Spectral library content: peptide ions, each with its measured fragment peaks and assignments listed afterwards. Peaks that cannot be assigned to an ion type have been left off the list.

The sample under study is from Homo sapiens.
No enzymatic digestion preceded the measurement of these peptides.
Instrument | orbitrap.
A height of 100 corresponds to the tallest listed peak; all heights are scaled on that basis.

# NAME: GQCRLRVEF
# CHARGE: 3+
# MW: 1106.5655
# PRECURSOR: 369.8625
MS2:
1033.524 : 80 (y8-NH3)
942.492 : 13 (b8)
922.493 : 46 (y7)
914.499 : 33 (a8)
905.472 : 7 (y7-NH3)
714.382 : 24 (b6)
663.383 : 10 (y5)
277.118 : 9 (y2-H2O)
169.061 : 9 (b2-NH3)
166.086 : 39 (y1)
120.081 : 100 (imm F)
Estimated probability: 98%

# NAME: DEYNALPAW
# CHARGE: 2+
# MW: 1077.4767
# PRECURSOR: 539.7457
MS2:
593.220 : 31 (b5)
522.183 : 8 (b4)
408.140 : 7 (b3)
373.187 : 25 (y3)
349.150 : 22 (int. YNA)
276.135 : 27 (y2)
245.077 : 46 (b2)
217.082 : 61 (a2)
205.097 : 35 (y1)
159.092 : 35 (imm W)
136.076 : 100 (imm Y)
Estimated probability: 99%

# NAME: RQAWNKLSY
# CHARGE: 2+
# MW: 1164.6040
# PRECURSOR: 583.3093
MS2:
897.506 : 30 (b7)
880.478 : 17 (b7-NH3)
869.511 : 12 (a7)
784.419 : 46 (b6)
656.326 : 50 (b5)
542.283 : 26 (b4)
514.289 : 13 (a4)
440.251 : 25 (b7-H2O^2+)
356.204 : 14 (b3)
269.114 : 12 (y2)
182.081 : 25 (y1)
136.076 : 100 (imm Y)
Estimated probability: 99%